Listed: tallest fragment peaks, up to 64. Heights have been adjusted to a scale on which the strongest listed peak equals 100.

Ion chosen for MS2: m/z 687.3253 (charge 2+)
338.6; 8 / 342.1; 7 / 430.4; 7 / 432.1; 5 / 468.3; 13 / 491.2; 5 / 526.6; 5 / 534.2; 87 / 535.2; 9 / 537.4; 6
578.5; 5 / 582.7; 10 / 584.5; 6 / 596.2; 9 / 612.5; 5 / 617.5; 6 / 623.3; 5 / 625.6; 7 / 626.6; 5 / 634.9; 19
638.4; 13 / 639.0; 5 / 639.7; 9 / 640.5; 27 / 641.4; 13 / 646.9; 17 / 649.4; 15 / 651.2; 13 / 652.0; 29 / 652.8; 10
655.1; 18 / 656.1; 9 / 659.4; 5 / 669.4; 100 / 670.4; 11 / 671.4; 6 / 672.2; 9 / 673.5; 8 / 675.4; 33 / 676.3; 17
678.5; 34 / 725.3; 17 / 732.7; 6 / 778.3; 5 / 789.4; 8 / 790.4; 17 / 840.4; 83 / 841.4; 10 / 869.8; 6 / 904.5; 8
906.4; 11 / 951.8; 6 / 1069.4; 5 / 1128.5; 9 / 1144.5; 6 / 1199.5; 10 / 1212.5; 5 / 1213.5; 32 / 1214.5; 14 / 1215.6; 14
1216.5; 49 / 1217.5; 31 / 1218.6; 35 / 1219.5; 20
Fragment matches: y4 = 534.2 | b4 = 840.4 | p-H2O²⁺ = 678.5 | b3 = 725.3 | y5 = 649.4 | b1 = 468.3 | y7 = 906.4 | b7 = 1199.5 | b4 iso1 = 841.4 | y4 iso1 = 535.2 | b6 = 1128.5 | b2 = 596.2 | b2-H2O = 578.5 | y6 = 778.3
What it could be:
1. (tmtpro)-YQEDC(cam)QAR	99%
Intensity explained: 31%
Observed mass: 1372.636 Da
Order taken from the database: C5-Q6

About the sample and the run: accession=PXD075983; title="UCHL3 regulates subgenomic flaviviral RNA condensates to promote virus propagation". The sample was prepared from Homo sapiens. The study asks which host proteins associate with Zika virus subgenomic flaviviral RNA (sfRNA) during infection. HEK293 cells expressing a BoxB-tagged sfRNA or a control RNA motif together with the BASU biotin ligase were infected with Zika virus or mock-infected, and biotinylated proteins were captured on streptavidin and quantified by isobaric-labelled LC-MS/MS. Sample conditions: strain: HEK293; material: streptavidin pulldown of cell lysate; extract: biotinylated proteins (BASU proximity labelling, streptavidin enrichment); mixed conditions: ZIKV sfRNA-BoxB or control RNA motif, Zika virus or mock infection. The proteins underwent trypsin digestion. Spectra from Q Exactive HF, fragmentation method CID. Expect fragment mass errors of up to 0.5 m/z.